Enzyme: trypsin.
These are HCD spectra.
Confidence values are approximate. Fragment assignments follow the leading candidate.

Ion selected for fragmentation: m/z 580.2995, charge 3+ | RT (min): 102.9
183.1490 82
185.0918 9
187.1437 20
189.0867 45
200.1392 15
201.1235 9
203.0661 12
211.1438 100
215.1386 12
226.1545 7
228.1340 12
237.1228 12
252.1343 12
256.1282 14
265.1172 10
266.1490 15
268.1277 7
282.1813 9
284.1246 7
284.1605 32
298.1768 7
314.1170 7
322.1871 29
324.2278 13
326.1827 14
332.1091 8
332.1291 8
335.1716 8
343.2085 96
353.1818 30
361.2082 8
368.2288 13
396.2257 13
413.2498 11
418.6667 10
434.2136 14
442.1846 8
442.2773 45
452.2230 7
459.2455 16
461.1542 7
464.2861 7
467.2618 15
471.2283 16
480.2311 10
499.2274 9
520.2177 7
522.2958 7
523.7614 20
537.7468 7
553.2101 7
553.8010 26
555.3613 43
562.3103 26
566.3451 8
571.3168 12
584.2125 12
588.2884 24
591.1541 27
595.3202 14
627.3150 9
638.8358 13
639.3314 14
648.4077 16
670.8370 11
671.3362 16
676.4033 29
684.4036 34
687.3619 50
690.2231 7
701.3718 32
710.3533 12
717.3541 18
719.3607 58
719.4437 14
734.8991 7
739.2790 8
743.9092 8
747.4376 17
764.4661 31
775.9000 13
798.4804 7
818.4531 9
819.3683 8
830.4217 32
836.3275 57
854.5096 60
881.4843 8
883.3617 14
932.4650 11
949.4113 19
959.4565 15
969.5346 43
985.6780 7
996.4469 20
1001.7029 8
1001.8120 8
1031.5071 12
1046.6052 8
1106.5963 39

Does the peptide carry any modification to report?
Yes, this peptide has oxidation on M6.

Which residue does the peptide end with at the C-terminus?
It is arginine (R).

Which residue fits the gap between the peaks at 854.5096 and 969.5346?
The spacing of 115.0250 matches aspartate (D), whose residue mass is 115.0269.

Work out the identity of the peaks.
[(189.0867, "b2"), (284.1605, "b3-H2O"), (298.1768, "internal LPS"), (314.1170, "internal PSM[Oxidation]-H2O"), (326.1827, "y3-NH3"), (332.1291, "internal PSM[Oxidation]"), (343.2085, "y3"), (442.2773, "y4"), (553.8010, "y10++"), (555.3613, "y5"), (584.2125, "internal PSM[Oxidation]HD"), (595.3202, "y11-CH4SO++"), (627.3150, "y11++"), (638.8358, "y12-CH4SO++"), (639.3314, "y12-CH4SO++ isotope"), (670.8370, "y12++"), (671.3362, "y12++ isotope"), (684.4036, "y6"), (687.3619, "y13-CH4SO++"), (710.3533, "y13-H2O++"), (719.3607, "y13++"), (743.9092, "y14-CH4SO++"), (775.9000, "y14++"), (854.5096, "y8"), (969.5346, "y9"), (1106.5963, "y10")]

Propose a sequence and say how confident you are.
* STLPSM[Oxidation]HDGLEIVPAR 0.99

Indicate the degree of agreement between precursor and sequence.
The calculated m/z comes out at 580.2979, for an error of +2.7 ppm.

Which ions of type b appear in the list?
b2.

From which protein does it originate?
Glucokinase, putative (CT2007, Q8KAZ1), residues 296 to 311.

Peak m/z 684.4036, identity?
m/z 684.4036, ion y6, the last 6 residues (EIVPAR), charge 1+.